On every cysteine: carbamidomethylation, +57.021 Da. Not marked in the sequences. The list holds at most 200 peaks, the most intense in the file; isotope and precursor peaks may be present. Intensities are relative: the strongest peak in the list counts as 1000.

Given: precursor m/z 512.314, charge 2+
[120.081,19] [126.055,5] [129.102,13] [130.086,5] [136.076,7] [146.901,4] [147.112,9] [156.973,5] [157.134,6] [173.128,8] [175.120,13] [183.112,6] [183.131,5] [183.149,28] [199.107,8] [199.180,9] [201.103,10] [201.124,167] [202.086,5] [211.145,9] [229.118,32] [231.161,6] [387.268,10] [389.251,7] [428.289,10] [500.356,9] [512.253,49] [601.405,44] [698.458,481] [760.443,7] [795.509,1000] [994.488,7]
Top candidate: DLPPTILVR - 0.99
Modified residues: none | Molecular formula: C47H82N12O13 | Theoretical neutral mass: 1022.6124 Da | Share of listed intensity explained: 90% | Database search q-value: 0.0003 | Stretches of unproven order: D1-L2, L7-V8
Peak annotations: 175.120 y1 +R | 387.268 y3 +LV | 500.356 y4 +I | 601.405 y5 +T | 698.458 y6 +P | 795.509 y7 +P | 229.118 b2 +DL | 389.251 y7-H2O++ | 201.124 a2 | 183.149 LP-CO internal | 199.107 PT internal | 211.145 LP internal

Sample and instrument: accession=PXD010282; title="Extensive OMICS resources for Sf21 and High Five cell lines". Organisms in this study: Spodoptera frugiperda and Trichoplusia ni. Digested with trypsin. Where isotope peaks gave a fragment's charge, it was converted to its singly charged m/z.